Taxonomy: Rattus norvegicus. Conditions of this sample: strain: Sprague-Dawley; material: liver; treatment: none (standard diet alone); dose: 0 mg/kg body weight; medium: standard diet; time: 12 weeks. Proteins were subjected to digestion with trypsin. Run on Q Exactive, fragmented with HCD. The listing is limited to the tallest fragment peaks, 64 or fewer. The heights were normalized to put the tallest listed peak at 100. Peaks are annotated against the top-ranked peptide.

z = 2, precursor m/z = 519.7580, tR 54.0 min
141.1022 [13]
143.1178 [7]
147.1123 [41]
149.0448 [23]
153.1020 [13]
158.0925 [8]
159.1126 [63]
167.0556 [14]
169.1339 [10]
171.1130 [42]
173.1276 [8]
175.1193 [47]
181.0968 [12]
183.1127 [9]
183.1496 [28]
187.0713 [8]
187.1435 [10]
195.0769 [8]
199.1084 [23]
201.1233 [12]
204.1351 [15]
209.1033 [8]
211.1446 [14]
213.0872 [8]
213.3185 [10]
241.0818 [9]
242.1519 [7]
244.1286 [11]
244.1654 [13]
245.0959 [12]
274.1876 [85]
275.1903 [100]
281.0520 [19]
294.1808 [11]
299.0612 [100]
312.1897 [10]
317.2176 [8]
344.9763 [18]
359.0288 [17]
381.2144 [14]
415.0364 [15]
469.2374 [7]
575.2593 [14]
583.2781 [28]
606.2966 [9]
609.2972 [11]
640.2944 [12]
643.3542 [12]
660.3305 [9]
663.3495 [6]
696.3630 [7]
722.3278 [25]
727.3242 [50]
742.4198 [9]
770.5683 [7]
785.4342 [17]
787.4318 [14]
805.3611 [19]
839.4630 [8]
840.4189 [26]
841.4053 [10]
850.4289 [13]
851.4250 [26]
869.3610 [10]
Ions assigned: 147.1123 -> y1, 171.1130 -> a2, 181.0968 -> b2-H2O, 199.1084 -> b2, 294.1808 -> y2, 312.1897 -> b3, 381.2144 -> y3, 469.2374 -> y9++, 583.2781 -> y5, 640.2944 -> y6, 727.3242 -> y7, 840.4189 -> y8
Candidate peptides:
- TPLSGSDSFK (confidence 99%)
PTMs: none; Calculated mass: 1037.5029 Da; Precursor mass error: -1.4 ppm; Bond coverage: 8 of 9; Taxon: Rattus norvegicus; Order taken from the database: S6-D7